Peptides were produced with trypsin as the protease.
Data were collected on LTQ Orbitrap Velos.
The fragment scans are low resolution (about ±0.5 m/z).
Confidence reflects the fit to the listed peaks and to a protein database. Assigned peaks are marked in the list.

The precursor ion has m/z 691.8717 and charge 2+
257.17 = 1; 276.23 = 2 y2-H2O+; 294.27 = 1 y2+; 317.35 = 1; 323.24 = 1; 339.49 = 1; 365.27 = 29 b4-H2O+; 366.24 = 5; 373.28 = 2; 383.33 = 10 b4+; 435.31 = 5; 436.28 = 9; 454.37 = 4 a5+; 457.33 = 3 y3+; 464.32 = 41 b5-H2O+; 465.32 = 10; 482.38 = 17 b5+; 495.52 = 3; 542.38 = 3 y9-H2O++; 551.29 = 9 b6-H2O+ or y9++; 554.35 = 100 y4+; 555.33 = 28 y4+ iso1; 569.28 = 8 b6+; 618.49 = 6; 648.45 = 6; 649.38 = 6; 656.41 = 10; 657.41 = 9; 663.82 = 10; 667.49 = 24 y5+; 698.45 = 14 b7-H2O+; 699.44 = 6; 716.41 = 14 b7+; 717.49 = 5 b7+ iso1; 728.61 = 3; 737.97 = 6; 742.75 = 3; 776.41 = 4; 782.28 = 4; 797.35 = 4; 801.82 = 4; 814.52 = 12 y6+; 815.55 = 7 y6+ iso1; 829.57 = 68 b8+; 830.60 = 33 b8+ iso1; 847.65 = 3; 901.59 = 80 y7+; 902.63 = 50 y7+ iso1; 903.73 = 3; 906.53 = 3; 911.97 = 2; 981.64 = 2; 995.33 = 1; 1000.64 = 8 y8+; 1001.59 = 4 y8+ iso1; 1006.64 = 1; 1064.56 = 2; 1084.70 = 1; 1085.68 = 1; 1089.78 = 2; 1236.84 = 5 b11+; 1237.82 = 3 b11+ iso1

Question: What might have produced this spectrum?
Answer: (pyro)-QGLTVSFIPYFK 0.99